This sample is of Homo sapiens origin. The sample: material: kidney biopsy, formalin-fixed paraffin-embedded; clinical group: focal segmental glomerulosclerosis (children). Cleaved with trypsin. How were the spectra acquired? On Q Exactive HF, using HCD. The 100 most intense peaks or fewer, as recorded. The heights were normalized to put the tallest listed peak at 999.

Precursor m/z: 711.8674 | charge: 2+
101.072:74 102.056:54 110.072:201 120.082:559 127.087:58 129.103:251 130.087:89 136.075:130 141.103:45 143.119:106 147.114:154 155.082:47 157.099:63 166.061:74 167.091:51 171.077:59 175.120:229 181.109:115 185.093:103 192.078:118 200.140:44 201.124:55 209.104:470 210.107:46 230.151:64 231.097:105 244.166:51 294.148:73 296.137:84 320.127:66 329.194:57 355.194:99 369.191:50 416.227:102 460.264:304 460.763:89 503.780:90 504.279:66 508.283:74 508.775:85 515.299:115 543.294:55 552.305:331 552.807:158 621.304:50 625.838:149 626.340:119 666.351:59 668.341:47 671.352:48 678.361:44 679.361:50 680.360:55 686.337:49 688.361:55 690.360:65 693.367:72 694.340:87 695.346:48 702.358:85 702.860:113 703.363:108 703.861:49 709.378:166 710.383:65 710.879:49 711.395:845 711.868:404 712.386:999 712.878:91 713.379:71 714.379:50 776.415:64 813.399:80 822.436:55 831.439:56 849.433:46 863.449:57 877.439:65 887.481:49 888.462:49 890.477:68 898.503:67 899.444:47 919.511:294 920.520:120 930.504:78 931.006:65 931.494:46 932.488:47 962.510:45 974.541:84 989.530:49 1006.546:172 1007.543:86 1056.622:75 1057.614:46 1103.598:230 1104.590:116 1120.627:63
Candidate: GDFPSPIH[Carbamidomethyl]VSGPR, probable, 90%
Mods: carbamidomethylation on H8; Calculated monoisotopic mass: 1421.7052 Da; Bond coverage: 9 of 12; Residues whose order the peaks leave open: G1-D2, P6-I7, G11-P12
Annotation:
  110.072 immonium H
  120.082 immonium F
  175.120 y1
  320.127 b3
  329.194 y3
  355.194 y6^2
  416.227 y4
  460.264 y8^2
  460.763 y8^2 M+1
  503.780 y9^2
  504.279 y9^2 M+1
  515.299 y5
  543.294 y10-H2O^2
  552.305 y10^2
  552.807 y10^2 M+1
  625.838 y11^2
  626.340 y11^2 M+1
  702.860 precursor-H2O^2
  703.363 precursor-H2O^2 M+1
  703.861 precursor-H2O^2 M+2
  709.378 y6
  710.383 y6 M+1
  711.868 precursor^2
  919.511 y8
  920.520 y8 M+1
  989.530 y9-NH3
  1006.546 y9
  1007.543 y9 M+1
  1103.598 y10